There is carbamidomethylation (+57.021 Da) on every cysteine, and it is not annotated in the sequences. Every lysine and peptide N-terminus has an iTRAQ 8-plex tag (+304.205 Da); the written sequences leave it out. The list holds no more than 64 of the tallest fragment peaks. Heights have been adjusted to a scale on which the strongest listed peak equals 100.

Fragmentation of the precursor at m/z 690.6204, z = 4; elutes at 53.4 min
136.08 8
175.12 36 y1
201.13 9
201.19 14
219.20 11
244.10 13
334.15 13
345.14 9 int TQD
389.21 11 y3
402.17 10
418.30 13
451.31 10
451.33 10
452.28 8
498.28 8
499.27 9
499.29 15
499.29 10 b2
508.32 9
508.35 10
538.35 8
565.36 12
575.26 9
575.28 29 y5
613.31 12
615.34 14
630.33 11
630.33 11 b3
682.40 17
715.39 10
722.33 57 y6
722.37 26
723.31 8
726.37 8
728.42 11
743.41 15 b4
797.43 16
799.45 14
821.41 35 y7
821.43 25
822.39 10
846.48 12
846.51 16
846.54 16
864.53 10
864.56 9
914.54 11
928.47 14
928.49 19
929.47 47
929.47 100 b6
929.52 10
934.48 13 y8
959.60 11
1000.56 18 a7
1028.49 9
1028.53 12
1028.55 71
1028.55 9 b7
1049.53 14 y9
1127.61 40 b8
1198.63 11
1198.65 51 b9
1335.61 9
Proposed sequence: GHMLADVVAIIGTQDIVFGEVDR - 0.99
Formula: C115[13C]7H199N32[15N]O37S
Error: -3.8 ppm
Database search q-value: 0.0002
Protein match: NADH dehydrogenase [ubiquinone] iron-sulfur protein 2, mitochondrial (NDUFS2, A0ABI7XYQ6)
Location: 508-530
Species: Felis catus
Measured neutral mass: 2758.452 Da
Stretches of unproven order: G1-H2, A5-D6, I10-Q14, G19-E20, V21-D22

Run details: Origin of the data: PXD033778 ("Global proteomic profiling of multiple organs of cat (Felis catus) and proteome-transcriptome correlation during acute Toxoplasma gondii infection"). Derived from Felis catus. The enzyme used for digestion was trypsin. Instrument | TripleTOF 5600.